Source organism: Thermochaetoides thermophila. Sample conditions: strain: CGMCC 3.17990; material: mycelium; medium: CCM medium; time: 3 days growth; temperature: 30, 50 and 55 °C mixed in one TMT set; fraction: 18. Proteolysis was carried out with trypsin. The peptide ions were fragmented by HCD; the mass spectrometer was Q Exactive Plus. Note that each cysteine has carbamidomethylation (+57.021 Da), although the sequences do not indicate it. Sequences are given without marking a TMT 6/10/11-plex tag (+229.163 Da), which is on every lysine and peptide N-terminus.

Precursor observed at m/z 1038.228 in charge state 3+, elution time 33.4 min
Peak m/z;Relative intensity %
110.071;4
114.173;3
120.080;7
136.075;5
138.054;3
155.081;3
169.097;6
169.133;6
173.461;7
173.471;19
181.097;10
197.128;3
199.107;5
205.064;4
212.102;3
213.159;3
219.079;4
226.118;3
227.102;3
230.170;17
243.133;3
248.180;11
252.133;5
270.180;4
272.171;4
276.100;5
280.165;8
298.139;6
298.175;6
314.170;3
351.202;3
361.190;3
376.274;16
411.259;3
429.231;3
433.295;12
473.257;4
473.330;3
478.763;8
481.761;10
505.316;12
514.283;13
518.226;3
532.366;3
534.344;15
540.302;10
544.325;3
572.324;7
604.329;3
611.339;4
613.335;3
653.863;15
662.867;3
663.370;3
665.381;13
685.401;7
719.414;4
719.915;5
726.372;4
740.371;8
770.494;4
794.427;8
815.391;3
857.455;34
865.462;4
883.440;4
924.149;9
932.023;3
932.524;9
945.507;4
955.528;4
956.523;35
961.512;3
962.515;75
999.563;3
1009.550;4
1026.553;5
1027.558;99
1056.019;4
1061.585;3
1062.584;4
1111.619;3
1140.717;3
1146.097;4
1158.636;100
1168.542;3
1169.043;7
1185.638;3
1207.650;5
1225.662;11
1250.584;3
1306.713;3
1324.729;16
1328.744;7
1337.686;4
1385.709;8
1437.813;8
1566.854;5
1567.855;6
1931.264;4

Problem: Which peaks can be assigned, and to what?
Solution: 169.097 is int AP | 169.133 is int PV-CO | 181.097 is int PT-H2O | 197.128 is int PV | 199.107 is int PT | 205.064 is int M(ox)G | 213.159 is int VL | 219.079 is int AM(ox) | 230.170 is tag ion | 243.133 is int LE | 270.180 is int GVL | 276.100 is int AM(ox)G | 280.165 is int PTV-H2O | 298.139 is int PAE | 298.175 is int PTV | 314.170 is int LEA | 376.274 is y1 | 411.259 is int PTVL | 433.295 is y2 | 473.257 is b3 | 481.761 is y7²⁺ | 534.344 is y3 | 540.302 is int PTVLE | 544.325 is a4 | 572.324 is b4 | 611.339 is int PTVLEA | 665.381 is y4 | 685.401 is b5 | 794.427 is y5 | 857.455 is b7 | 865.462 is y6 | 956.523 is b8 | 962.515 is y7 | 999.563 is a9 | 1009.550 is b9-H2O | 1027.558 is b9 | 1061.585 is y8 | 1158.636 is y9 | 1207.650 is b11-H2O | 1225.662 is b11 | 1306.713 is b12-H2O | 1324.729 is b12 | 1328.744 is y11 | 1437.813 is b13 | 1566.854 is b14 | 1567.855 is b14 M+1

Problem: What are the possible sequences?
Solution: EGGVLGDVAPTVLEAM(ox)GLPVPAEMTGK, 99%

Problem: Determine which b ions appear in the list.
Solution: b3, b4, b5, b7, b8, b9, b11, b12, b13 and b14.

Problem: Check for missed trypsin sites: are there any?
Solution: It has none.